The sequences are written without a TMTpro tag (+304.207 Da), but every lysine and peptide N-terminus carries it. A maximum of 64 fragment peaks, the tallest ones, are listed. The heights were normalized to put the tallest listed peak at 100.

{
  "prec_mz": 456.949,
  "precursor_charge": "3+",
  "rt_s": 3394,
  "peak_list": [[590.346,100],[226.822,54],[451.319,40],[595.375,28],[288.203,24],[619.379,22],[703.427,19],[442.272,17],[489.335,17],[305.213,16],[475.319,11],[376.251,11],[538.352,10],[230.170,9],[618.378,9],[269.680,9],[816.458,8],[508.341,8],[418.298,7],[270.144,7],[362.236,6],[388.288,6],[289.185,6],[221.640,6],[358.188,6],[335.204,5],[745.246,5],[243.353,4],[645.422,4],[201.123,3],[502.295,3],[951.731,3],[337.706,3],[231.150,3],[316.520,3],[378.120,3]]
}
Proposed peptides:
1) GIDIAGSK	0.95
PTMs: only the fixed ones | Molecular formula: C48[13C]14H107N11[15N]4O18 | Cleavages seen: 7 of 7 | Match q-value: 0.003 | Order not shown by the fragments: none
Fragment ions: 269.680 y2^2, 289.185 y3-H2O^2, 305.213 whole tag, 362.236 b1, 451.319 y1, 475.319 b2, 538.352 y2, 590.346 b3, 595.375 y3, 703.427 b4

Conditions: The sample was digested using trypsin. Source instrument: Orbitrap Fusion Lumos.